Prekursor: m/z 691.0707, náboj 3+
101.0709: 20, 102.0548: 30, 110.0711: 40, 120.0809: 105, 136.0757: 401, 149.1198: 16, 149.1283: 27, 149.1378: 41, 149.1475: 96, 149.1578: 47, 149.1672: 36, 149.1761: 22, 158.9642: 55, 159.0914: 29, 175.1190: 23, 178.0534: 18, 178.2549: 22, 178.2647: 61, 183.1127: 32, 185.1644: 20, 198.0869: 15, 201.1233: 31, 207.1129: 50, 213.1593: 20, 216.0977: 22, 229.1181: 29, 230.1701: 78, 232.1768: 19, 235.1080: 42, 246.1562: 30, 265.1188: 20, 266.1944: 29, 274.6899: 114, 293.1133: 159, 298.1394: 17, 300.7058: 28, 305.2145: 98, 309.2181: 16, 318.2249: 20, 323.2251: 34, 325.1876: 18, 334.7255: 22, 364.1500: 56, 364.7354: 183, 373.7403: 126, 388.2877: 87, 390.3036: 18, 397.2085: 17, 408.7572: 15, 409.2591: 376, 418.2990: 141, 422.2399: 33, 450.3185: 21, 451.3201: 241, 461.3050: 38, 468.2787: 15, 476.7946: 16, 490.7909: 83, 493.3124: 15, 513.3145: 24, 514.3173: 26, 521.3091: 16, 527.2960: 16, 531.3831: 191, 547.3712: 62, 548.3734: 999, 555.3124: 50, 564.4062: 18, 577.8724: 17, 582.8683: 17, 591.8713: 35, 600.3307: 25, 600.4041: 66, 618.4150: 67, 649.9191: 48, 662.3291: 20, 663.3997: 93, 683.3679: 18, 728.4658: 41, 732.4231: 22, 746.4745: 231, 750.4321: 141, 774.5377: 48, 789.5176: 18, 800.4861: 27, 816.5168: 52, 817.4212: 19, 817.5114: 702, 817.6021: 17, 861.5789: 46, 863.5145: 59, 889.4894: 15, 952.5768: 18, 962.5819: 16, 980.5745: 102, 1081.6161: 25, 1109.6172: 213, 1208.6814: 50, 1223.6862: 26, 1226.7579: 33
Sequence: [+304.2071]-LISQAYEVLSDPK[+304.2071]
Posterior probability: 99%
PTMs: a TMTpro tag on the N-terminus and a TMTpro tag on K13 | Formula: C82[13C]14H157N17[15N]4O28 | Mass error: +2.2 ppm | Explained intensity: 64% | Protein match: DnaJ homolog subfamily A member 4 (Dnaja4, Q9JMC3) | Residues: 47-59 | Protein's organism: Mus musculus | Residues the ladder does not order: none
What each peak is: 451.3201 y1; 548.3734 y2; 274.6899 y2++; 663.3997 y3; 750.4321 y4; 863.5145 y5; 962.5819 y6; 418.2990 b1; 531.3831 b2; 618.4150 b3; 746.4745 b4; 817.5114 b5; 980.5745 b6; 1109.6172 b7; 1208.6814 b8; 732.4231 y4-H2O; 600.4041 b3-H2O; 728.4658 b4-H2O; 800.4861 b5-NH3; 390.3036 a1; 789.5176 a5; 952.5768 a6; 1081.6161 a7; 183.1127 internal-IS-H2O; 185.1644 internal-VL-CO; 198.0869 internal-SQ-H2O; 201.1233 internal-IS; 207.1129 internal-AY-CO; 213.1593 internal-VL; 216.0977 internal-SQ; 229.1181 internal-EV; 235.1080 internal-AY; 265.1188 internal-YE-CO; 293.1133 internal-YE; 364.1500 internal-AYE; 101.0709 imm Q; 102.0548 imm E; 136.0757 imm Y; 305.2145 tag ion

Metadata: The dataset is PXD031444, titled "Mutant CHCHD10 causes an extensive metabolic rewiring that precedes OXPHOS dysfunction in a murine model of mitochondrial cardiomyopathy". Biological source: Mus musculus. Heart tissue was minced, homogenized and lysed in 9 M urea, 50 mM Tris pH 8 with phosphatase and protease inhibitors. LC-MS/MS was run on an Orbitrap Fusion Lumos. Conditions of this sample: material: heart. Enzyme: trypsin. The mass spectrometer used was Orbitrap Fusion Lumos, with HCD as the fragmentation method.